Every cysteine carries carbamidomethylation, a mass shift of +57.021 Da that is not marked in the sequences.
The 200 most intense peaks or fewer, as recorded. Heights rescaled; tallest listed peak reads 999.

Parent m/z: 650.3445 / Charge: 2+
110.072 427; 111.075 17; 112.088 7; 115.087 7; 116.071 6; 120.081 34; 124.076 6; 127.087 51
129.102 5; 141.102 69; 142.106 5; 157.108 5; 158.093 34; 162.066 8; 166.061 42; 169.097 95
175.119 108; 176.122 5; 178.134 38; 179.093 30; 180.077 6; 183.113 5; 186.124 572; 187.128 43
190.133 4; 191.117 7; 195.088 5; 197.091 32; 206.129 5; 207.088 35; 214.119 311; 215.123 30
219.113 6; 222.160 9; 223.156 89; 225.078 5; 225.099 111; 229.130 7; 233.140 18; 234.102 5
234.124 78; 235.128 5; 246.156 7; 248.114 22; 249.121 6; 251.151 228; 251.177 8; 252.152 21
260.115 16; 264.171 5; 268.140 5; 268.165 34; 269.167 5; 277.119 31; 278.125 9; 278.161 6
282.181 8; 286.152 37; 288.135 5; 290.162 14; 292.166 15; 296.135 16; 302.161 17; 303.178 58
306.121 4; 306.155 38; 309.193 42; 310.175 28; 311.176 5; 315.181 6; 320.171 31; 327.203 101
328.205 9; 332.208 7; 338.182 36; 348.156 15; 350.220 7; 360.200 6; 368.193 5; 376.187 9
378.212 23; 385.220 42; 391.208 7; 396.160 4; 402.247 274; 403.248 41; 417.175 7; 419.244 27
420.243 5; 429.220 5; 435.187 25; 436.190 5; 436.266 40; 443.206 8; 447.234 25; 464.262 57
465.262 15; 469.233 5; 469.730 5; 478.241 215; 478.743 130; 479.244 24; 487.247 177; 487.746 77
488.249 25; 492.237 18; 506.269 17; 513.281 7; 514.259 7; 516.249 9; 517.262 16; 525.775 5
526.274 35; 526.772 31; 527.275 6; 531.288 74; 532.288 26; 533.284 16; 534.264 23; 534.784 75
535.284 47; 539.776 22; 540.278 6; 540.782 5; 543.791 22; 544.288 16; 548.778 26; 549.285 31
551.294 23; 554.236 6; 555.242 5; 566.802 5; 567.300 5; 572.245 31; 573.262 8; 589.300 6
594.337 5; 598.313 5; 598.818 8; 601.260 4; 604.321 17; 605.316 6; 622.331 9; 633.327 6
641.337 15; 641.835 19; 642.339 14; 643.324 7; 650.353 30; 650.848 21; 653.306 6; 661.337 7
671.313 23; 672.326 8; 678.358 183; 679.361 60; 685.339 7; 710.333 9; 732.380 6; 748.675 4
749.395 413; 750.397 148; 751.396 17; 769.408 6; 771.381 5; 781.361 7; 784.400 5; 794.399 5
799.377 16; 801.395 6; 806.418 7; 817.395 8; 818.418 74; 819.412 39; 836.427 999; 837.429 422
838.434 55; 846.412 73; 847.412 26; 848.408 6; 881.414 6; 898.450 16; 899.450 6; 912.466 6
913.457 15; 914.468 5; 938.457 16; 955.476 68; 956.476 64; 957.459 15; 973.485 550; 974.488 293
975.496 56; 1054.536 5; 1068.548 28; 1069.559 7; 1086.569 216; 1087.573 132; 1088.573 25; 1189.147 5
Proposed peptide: NVLHSAFEVGAR (99%)
Modifications: none; Calculated mass: 1298.6731 Da; Error: +1.0 ppm; Explained intensity: 84%; Bonds covered: 10 of 11; Protein: GDP-L-fucose synthase (GFUS, Q13630); Residues: 96-107; Protein's organism: Homo sapiens; Neutral mass: 1298.674 Da; Stretches of unproven order: N1-V2
Explained peaks:
* 175.119 = y1
* 246.156 = y2
* 303.178 = y3
* 402.247 = y4
* 531.288 = y5
* 678.358 = y6
* 749.395 = y7
* 836.427 = y8
* 973.485 = y9
* 487.247 = y9++
* 1086.569 = y10
* 543.791 = y10++
* 214.119 = b2
* 327.203 = b3
* 464.262 = b4
* 551.294 = b5
* 622.331 = b6
* 898.450 = b8
* 1054.536 = b10
* 157.108 = y1-H2O
* 158.093 = y1-NH3
* 229.130 = y2-NH3
* 286.152 = y3-NH3
* 385.220 = y4-NH3
* 513.281 = y5-H2O
* 514.259 = y5-NH3
* 661.337 = y6-NH3
* 818.418 = y8-H2O
* 955.476 = y9-H2O
* 478.241 = y9-H2O++
* 534.784 = y10-H2O++
* 197.091 = b2-NH3
* 309.193 = b3-H2O
* 310.175 = b3-NH3
* 447.234 = b4-NH3
* 533.284 = b5-H2O
* 534.264 = b5-NH3
* 604.321 = b6-H2O
* 881.414 = b8-NH3
* 186.124 = a2
* 436.266 = a4
* 594.337 = a6
* 641.337 = precursor-H2O++
* 641.835 = precursor-NH3++
* 191.117 = AF-CO internal
* 207.088 = HS-H2O internal
* 219.113 = AF internal
* 223.156 = LH-CO internal
* 225.099 = HS internal
* 249.121 = FE-CO internal
* 251.151 = LH internal
* 277.119 = FE internal
* 278.125 = HSA-H2O internal
* 296.135 = HSA internal
* 320.171 = LHS-H2O internal
* 338.182 = LHS internal
* 348.156 = AFE internal
* 350.220 = VLH internal
* 376.187 = FEV internal
* 435.187 = SAFE internal
* 443.206 = HSAF internal
* 110.072 = imm(H)
* 112.088 = imm(R-NH3)
* 120.081 = imm(F)
* 111.075 = imm(H) isotope
* 176.122 = y1 isotope
* 187.128 = a2 isotope
* 215.123 = b2 isotope
* 252.152 = LH internal isotope
* 311.176 = b3-NH3 isotope
* 328.205 = b3 isotope
* 403.248 = y4 isotope
* 436.190 = SAFE internal isotope
* 465.262 = b4 isotope
* 478.743 = y9-H2O++ isotope
* 479.244 = y9-H2O++ 2nd isotope
* 487.746 = y9++ isotope
* 488.249 = y9++ 2nd isotope
* 532.288 = y5 isotope
* 535.284 = y10-H2O++ isotope
* 544.288 = y10++ isotope
* 642.339 = precursor-NH3++ isotope
* 679.361 = y6 isotope
* 750.397 = y7 isotope
* 751.396 = y7 2nd isotope
* 837.429 = y8 isotope
* 838.434 = y8 2nd isotope
* 899.450 = b8 isotope
* 956.476 = y9-H2O isotope
* 974.488 = y9 isotope
* 975.496 = y9 2nd isotope
* 1087.573 = y10 isotope
* 1088.573 = y10 2nd isotope

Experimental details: In terms of species, the sample is from Homo sapiens. Peptide fragmentation: HCD.